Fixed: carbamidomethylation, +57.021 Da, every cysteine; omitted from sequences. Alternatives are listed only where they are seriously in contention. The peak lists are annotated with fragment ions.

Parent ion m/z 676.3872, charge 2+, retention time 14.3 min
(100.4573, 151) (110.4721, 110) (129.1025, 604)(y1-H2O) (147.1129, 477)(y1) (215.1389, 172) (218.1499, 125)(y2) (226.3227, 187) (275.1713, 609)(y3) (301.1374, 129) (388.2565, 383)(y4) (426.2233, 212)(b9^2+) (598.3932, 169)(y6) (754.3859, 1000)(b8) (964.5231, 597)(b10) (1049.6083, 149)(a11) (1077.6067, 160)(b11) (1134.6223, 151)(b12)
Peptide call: ASRPAAAEPLLGAK - very likely
Mods: none | Formula: C59H102N18O18 | Precursor mass error: -1.6 ppm | Backbone bonds with an ion: 6 of 13 | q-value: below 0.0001 | From protein: Vesicle transport protein SFT2C (Sft2d3, Q9CSV6) | Measured neutral mass: 1350.760 Da | Order not fixed by the main ion series: A1-E8

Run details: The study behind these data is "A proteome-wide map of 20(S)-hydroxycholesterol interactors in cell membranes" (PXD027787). Source species: Mus musculus. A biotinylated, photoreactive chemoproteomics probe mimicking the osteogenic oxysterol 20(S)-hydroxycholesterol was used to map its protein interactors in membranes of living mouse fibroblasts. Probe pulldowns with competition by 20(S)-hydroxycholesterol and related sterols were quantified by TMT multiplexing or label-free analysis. Experimental condition: strain: NIH3T3; material: cell lysate; extract: biotinylated 20(S)-hydroxycholesterol probe pulldown. Digestion enzyme: trypsin. Fragmentation = HCD.